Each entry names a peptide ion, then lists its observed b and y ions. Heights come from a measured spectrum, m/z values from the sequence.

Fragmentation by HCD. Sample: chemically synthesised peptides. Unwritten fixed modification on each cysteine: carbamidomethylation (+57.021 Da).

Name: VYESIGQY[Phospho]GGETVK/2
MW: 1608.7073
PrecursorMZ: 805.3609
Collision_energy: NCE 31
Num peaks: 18
147.113 6 y1
246.181 2 y2
263.139 36 b2
347.229 6 y3
392.182 13 b3
479.214 11 b4
509.716 11 y9(2+)
533.293 4 y5
566.258 6 y10(2+)
590.314 12 y6
592.298 1 b5
609.774 1 y11(2+)
833.344 20 y7
961.403 2 y8
1018.424 100 y9
1131.508 16 y10
1218.540 27 y11
1347.583 7 y12

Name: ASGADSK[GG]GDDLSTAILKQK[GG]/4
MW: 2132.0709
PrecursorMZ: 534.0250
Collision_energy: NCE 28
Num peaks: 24
131.081 37 y1(2+)
159.076 43 b2
216.098 7 b3
261.156 17 y1
287.135 7 b4
315.700 7 y4(2+)
372.242 16 y5(2+)
389.214 16 y2
402.162 9 b5
407.761 6 y6(2+)
452.194 4 b9(2+)
458.285 7 y7(2+)
501.801 7 y8(2+)
517.309 56 y3
566.249 6 b11(2+)
630.393 100 y4
640.001 13 y16(3+)
660.289 11 b13(2+)
701.880 7 y12(2+)
743.477 47 y5
814.515 32 y6
915.562 15 y7
1002.594 10 y8
1018.407 6 b10

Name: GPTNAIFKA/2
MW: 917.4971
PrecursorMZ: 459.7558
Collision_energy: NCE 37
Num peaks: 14
155.081 76 b2
218.150 100 y2
256.129 23 b3
332.195 3 y6(2+)
365.218 88 y3
370.172 6 b4
415.232 2 b8(2+)
431.245 8 y8(2+)
441.209 13 b5
478.302 23 y4
549.340 21 y5
554.293 3 b6
663.382 25 y6
764.430 33 y7

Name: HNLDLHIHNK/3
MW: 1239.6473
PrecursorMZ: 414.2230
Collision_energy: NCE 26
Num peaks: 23
147.113 12 y1
252.109 36 b2
256.153 3 y4(2+)
261.156 25 y2
324.682 34 y5(2+)
365.193 11 b3
365.685 38 b6(2+)
381.224 100 y6(2+)
398.215 29 y3
422.227 6 b7(2+)
438.738 4 y7(2+)
480.220 97 b4
490.757 20 b8(2+)
495.280 13 y8(2+)
511.299 41 y4
547.778 15 b9(2+)
552.301 26 y9(2+)
593.304 35 b5
648.358 9 y5
730.363 11 b6
761.442 2 y6
843.447 11 b7
876.469 4 y7

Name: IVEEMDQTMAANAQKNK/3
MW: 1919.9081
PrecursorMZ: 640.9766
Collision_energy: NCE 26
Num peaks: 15
213.160 18 b2
261.156 1 y2
342.202 3 b3
538.779 2 y10(2+)
602.809 3 y11(2+)
660.322 6 y12(2+)
702.389 2 y6
725.842 12 y13(2+)
773.426 2 y7
790.364 17 y14(2+)
844.464 3 y8
854.885 100 y15(2+)
904.419 20 y16(2+)
975.504 2 y9
1076.552 2 y10